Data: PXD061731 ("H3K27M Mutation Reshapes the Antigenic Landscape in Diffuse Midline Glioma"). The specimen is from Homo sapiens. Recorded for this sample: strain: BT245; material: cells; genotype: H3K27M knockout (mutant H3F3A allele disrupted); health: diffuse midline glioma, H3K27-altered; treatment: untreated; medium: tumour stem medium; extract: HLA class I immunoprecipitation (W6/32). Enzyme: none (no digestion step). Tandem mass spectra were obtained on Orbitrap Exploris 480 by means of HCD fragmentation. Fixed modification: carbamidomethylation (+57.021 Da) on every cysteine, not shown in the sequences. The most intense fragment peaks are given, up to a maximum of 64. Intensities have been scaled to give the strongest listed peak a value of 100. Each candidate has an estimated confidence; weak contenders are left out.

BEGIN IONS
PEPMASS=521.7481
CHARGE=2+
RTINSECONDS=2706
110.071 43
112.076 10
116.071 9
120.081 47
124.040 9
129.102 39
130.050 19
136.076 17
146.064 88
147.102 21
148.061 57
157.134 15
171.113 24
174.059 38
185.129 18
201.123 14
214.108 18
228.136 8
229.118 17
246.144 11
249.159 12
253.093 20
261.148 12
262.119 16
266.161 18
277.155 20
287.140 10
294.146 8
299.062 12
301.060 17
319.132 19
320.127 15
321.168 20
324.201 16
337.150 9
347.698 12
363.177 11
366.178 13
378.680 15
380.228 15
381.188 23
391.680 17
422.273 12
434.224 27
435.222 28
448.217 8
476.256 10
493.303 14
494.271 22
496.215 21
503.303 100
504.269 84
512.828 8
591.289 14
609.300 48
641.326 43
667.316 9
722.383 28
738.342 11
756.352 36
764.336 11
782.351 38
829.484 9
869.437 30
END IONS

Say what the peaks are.
y1+ +E at 148.061 | y2+ +L at 261.148 | y4+ +KD at 504.269 | y5+ +H at 641.326 | y5++ at 321.168 | y6+ +D at 756.352 | y6++ at 378.680 | y7+ +L at 869.437 | y7++ at 435.222 | b1+ +[Acetyl]-M at 174.059 | b2+ +L at 287.140 | b6+ at 782.351 | b6++ at 391.680 | b7++ +L at 448.217 | y1-H2O+ at 130.050 | y6-H2O+ at 738.342 | b6-H2O+ at 764.336 | a1+ at 146.064 | internal-LD-CO at 201.123 | internal-LD at 229.118 | internal-DH at 253.093 | internal-HK at 266.161 | internal-LDH at 366.178 | internal-DHK at 381.188 | internal-LDHK at 494.271 | internal-DHKD at 496.215 | immonium H at 110.071

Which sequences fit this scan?
[Acetyl]-MLDHKDLE
Reliability: 99%